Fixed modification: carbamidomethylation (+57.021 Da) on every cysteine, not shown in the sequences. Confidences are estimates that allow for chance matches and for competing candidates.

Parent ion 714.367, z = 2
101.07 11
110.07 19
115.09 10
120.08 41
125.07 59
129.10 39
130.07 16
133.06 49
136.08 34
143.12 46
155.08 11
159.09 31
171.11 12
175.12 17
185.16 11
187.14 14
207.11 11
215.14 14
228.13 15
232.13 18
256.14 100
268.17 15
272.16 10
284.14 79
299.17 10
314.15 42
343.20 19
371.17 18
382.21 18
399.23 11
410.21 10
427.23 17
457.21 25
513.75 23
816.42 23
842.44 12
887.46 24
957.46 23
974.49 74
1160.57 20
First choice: GLPWSAGEREIVN
Assignment confidence: 0.99
Alternatives: none
PTMs: none | Share of listed intensity explained: 35% | Cleavages seen: 7 of 12 | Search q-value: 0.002 | Peptide ends: one end was not made by the enzyme
Fragment matches:
133.06	y1
143.12	a2
159.09	imm(W)
171.11	b2
232.13	y2
268.17	b3
371.17	internal PWS
399.23	internal REI
816.42	y7
887.46	y8
957.46	y9-NH3
974.49	y9
1160.57	y10

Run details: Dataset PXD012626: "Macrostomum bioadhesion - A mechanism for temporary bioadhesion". The material is from Macrostomum lignano. Recorded for this sample: strain: DV1. Proteins were subjected to digestion with trypsin. The measurements used Q Exactive as the mass spectrometer and HCD for fragmentation.